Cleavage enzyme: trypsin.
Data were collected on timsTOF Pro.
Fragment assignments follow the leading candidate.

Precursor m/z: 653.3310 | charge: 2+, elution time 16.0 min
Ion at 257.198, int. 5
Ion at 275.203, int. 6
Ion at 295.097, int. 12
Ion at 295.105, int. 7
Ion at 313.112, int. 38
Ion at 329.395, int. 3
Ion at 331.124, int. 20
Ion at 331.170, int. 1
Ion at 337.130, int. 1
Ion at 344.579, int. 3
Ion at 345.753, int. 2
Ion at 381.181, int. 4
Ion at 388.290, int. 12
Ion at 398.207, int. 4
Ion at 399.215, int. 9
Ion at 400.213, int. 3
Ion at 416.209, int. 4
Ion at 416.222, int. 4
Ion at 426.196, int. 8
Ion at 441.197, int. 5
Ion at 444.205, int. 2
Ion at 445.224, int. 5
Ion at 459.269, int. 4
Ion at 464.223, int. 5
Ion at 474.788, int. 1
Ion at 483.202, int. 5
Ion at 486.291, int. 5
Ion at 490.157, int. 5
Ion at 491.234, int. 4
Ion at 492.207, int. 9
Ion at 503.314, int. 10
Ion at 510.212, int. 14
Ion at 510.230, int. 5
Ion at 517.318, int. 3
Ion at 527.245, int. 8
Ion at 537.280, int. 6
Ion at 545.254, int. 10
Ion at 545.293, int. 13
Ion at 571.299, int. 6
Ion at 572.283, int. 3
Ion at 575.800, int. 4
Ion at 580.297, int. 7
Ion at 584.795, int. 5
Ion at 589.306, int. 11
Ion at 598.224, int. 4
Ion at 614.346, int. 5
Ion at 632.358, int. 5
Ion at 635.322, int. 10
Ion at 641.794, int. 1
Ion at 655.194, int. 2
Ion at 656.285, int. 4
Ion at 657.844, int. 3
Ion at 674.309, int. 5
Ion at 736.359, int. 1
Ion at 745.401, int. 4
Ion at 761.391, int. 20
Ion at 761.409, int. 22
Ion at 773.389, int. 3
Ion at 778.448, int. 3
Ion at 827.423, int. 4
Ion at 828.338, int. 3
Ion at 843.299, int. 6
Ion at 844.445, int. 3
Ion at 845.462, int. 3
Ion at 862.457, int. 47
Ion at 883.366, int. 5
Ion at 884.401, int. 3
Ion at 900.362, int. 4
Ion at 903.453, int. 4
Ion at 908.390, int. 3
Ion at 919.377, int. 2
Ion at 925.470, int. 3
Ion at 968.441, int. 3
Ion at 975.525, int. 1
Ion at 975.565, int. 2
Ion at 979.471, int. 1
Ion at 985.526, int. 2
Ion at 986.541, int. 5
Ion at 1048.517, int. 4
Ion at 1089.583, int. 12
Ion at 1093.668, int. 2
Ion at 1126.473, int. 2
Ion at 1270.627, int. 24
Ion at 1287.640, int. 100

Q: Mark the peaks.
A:
y2 +KK: 275.20
y3 +L: 388.29
y4 +D: 503.31
y5 +E: 632.36
y6 +E: 761.41
y7 +T: 862.46
y8 +L: 975.53
y9 +N: 1089.58
y9++: 545.29
b3 +ESN: 331.12
b4 +L: 444.21
b5 +T: 545.25
b6 +E: 674.31
y2-H2O: 257.20
y4-NH3: 486.29
y5-H2O: 614.35
y7-H2O: 844.45
y10-NH3++: 580.30
b3-H2O: 313.11
b4-H2O: 426.20
b5-H2O: 527.25
b6-H2O: 656.29
b8-H2O: 900.36
a4: 416.21

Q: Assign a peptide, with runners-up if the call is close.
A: ESNLTEEDLKK
Probability: 0.99

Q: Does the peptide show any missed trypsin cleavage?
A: The chain stayed uncut after K10, which makes 1.

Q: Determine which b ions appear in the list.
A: b3, b4, b5 and b6.

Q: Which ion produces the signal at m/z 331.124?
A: Peak at m/z 331.124, assigned b3: the first 3 residues (ESN), charge 1+.